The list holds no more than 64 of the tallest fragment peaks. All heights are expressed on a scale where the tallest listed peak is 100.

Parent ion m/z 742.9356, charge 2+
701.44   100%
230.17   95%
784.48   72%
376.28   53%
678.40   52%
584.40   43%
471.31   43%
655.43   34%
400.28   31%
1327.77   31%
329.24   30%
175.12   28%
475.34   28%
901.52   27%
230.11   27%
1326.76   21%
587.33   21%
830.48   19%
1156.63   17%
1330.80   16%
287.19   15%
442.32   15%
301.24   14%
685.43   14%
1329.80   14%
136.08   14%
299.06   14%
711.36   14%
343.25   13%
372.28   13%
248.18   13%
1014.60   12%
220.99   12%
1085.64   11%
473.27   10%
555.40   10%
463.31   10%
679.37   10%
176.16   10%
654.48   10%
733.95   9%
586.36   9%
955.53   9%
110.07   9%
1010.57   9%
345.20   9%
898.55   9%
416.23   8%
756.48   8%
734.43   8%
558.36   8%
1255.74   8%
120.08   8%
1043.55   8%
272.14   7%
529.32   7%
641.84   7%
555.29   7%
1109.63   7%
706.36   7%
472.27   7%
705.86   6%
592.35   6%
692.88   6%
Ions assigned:
| m/z | ion |
|---|---|
| 175.12 | y_1 |
| 230.17 | cleaved tag |
| 272.14 | y_2-NH3 |
| 301.24 | a_1 |
| 329.24 | b_1 |
| 442.32 | b_2 |
| 555.40 | b_3 |
| 587.33 | y_5 |
| 654.48 | b_4 |
| 898.55 | b_6 |
| 1043.55 | y_9 |
| 1156.63 | y_10 |
Suggested sequence: (tmt)-VLLVEDNAINR [secure]
Precursor mass error: +0.3 ppm
Intensity explained: 22%
Bonds covered: 6 of 10
Observed mass: 1483.857 Da
Order not fixed by the main ion series: E5-D6, N7-N10
Likely also present: (tmt)-GLALAEPEVK(tmt) [z=2] - y_1 376.28, b_2 400.28, b_3 471.31, y_2 475.34, b_4 584.40, b_5 655.43, y_4 701.44, b_6 784.48, y_5 830.48, y_6 901.52, b_8 1010.57, y_7 1014.60, y_8 1085.64, b_9 1109.63

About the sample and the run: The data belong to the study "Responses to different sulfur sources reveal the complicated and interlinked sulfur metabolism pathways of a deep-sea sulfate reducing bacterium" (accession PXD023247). Sample species: Oceanidesulfovibrio marinus. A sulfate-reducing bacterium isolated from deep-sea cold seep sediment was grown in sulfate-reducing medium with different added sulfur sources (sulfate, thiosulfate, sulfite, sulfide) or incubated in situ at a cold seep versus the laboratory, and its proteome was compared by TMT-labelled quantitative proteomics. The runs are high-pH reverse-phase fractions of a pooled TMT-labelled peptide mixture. Sample details: run type: fraction series; strain: CS1; material: cells. The protease used was trypsin. MS2 spectra: HCD, acquired on Q Exactive Plus.